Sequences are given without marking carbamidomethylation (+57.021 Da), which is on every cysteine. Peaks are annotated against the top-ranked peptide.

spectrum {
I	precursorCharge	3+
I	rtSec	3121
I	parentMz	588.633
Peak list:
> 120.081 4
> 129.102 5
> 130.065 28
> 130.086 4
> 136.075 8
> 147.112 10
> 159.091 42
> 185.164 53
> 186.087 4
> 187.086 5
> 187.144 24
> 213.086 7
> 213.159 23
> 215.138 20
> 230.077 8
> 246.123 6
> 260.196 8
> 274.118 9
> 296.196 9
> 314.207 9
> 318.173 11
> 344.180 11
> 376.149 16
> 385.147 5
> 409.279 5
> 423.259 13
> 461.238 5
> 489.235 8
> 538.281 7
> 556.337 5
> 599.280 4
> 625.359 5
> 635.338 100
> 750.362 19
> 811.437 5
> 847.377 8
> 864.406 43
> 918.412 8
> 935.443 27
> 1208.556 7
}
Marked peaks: 147.112 (y1), 260.196 (y2), 423.259 (y3), 538.281 (y4), 635.338 (y5), 318.173 (y5(2+)), 750.362 (y6), 864.406 (y7), 935.443 (y8), 1208.556 (y10), 213.159 (b2), 314.207 (b3), 556.337 (b5), 129.102 (y1-H2O), 130.086 (y1-NH3), 847.377 (y7-NH3), 918.412 (y8-NH3), 296.196 (b3-H2O), 409.279 (b4-H2O), 625.359 (b6-H2O), 811.437 (b7-H2O), 185.164 (a2), 186.087 (internal AN), 187.144 (internal TL-CO), 213.086 (internal DP), 215.138 (internal TL), 230.077 (internal ND), 246.123 (internal SW-CO), 274.118 (internal SW), 344.180 (internal TLE), 376.149 (internal PDY), 489.235 (internal PDYL), 136.075 (Y immonium), 159.091 (W immonium)
Suggested sequence: LVTLESWANDPDYLK
P(correct): 99%
Intensity explained: 91%
Bonds covered: 11 of 14
From protein: RING finger and SPRY domain-containing protein 1 (RSPRY1, Q96DX4)
Residues: 272-286
Taxon: Homo sapiens
Neutral mass: 1762.877 Da
Residues the ladder does not order: L1-V2, L4-E5, S6-W7

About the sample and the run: The sample originates from Homo sapiens. The protease used was trypsin. Ions fragmented via HCD.